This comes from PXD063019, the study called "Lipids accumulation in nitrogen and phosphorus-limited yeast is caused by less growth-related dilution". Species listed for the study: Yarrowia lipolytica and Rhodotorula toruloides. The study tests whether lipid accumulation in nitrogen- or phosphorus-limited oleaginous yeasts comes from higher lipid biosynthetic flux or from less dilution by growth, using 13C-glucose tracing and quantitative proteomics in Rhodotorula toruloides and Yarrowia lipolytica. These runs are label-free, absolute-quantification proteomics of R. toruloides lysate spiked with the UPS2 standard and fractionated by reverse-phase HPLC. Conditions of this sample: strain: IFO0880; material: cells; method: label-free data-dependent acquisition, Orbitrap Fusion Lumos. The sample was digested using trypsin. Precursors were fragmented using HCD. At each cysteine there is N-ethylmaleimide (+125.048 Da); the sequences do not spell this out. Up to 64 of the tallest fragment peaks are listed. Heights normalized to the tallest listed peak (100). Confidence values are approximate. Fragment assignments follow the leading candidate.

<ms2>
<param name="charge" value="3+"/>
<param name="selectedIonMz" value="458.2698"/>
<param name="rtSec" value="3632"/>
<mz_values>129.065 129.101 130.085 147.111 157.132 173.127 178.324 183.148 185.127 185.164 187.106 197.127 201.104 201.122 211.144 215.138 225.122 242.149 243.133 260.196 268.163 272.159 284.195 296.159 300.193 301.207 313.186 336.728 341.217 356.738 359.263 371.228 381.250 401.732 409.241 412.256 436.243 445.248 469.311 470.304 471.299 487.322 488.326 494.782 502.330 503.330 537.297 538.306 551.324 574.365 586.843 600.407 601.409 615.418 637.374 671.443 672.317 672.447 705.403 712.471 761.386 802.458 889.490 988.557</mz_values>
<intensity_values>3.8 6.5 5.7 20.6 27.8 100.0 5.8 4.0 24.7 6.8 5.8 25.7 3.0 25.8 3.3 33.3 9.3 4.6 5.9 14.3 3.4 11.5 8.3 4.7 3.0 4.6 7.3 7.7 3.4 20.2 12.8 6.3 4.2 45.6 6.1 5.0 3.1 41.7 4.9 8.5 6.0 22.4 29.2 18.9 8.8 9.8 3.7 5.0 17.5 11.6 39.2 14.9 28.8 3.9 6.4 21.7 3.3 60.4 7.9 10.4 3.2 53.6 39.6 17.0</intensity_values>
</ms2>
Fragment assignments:
* 147.11 = y1
* 503.33 = y4
* 574.37 = y5
* 705.40 = y6
* 802.46 = y7
* 401.73 = y7++
* 889.49 = y8
* 445.25 = y8++
* 988.56 = y9
* 494.78 = y9++
* 551.32 = y10++
* 586.84 = y11++
* 201.12 = b2
* 272.16 = b3
* 129.10 = y1-H2O
* 130.09 = y1-NH3
* 436.24 = y8-H2O++
* 173.13 = a2
* 157.13 = LA-CO internal
* 185.13 = LA internal
* 187.11 = VS internal
* 284.20 = ALV internal
* 300.19 = LVS internal
* 371.23 = ALVS internal
Best hit: SLALVSPMASLRK (0.98)
Mods: none
Intensity explained: 56%
Backbone bonds with an ion: 9 of 12
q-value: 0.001
Observed mass: 1371.788 Da
Order taken from the database: S1-L2, S10-R12